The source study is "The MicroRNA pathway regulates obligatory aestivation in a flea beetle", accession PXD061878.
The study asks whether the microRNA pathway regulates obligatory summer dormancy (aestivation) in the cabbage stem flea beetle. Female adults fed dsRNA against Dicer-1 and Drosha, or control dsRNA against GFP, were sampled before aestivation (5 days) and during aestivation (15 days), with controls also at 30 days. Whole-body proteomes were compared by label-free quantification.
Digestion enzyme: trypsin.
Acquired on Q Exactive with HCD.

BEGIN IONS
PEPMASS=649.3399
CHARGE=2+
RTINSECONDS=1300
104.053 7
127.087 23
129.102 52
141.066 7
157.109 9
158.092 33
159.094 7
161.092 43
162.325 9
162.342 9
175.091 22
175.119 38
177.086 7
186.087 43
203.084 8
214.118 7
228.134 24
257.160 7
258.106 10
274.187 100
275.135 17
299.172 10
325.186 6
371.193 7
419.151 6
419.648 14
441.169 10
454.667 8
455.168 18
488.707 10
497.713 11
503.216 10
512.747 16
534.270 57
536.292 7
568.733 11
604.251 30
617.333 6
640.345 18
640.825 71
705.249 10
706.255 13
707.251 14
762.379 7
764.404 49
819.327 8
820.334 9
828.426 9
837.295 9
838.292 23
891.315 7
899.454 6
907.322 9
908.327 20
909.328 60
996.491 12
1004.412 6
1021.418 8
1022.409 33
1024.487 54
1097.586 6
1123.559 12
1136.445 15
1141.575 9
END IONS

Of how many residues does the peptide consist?
It contains 10 residues.

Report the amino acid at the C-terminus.
It is arginine (R).

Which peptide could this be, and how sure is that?
RLHELDMEVR, probability 0.99

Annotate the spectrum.
mz,ion
175.119,y1
274.187,y2
534.270,y4
762.379,y6
1141.575,y9
536.292,b4
764.404,b6
1024.487,b8
512.747,b8(2+)
1123.559,b9
157.109,y1-H2O
158.092,y1-NH3
257.160,y2-NH3
996.491,a8
640.825,precursor-NH3(2+)
104.053,immonium M
159.094,y1-NH3 13C

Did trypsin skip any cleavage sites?
1, C-terminal to R1.

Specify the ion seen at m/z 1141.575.
The signal at m/z 1141.575 is annotated y9: the last 9 residues (LHELDMEVR), charge 1+.

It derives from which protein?
Paramyosin (PSYICH_LOCUS13448, A0A9P0GES1), residues 450 to 459.

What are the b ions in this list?
b4, b6, b8 and b9.